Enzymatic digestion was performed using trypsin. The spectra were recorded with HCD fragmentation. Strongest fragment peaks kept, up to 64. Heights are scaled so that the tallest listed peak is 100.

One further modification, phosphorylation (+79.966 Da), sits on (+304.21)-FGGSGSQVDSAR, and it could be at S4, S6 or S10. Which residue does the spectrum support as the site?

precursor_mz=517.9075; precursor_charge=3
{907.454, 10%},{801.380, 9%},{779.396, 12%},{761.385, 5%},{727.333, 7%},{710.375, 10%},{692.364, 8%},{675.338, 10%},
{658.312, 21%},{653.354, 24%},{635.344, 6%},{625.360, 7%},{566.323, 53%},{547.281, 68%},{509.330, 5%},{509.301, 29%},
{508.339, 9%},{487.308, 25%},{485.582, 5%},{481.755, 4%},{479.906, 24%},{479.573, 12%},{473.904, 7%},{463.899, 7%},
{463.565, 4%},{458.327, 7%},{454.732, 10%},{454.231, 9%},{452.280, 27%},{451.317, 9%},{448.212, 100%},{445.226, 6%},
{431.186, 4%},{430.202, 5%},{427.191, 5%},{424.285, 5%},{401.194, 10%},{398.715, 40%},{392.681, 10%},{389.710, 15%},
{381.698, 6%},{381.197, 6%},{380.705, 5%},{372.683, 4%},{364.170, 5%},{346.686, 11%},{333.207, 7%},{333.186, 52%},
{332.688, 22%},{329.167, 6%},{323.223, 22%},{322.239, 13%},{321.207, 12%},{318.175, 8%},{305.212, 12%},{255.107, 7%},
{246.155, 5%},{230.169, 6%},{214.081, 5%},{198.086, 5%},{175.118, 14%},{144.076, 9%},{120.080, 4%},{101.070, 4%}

S6 bears the modification, and the peptide is (+304.21)-FGGSGS(+79.97)QVDSAR. Fits S6, not S4: b4 at 653.354 and b5 at 710.375. When tested against y3 at 333.186, y4 at 448.212 and y5 at 547.281, the placement at S6 holds and the placement at S10 does not.

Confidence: almost certain
Peaks accounted for: 101.070 Imm-Q, 120.080 Imm-F, 175.118 y1, 246.155 y2, 305.212 intact tag, 329.167 y6-H2O^2+, 333.186 y3, 372.683 y7-H3PO4^2+, 401.194 y8-H3PO4^2+, 424.285 a1, 430.202 y4-H2O, 431.186 y4-NH3, 448.212 y4, 452.280 b1, 509.301 b2, 547.281 y5, 566.323 b3, 625.360 a4, 635.344 b4-H2O, 653.354 b4, 658.312 y6-NH3, 675.338 y6, 692.364 b5-H2O, 710.375 b5, 779.396 b6-H3PO4, 801.380 y8-H3PO4, 907.454 b7-H3PO4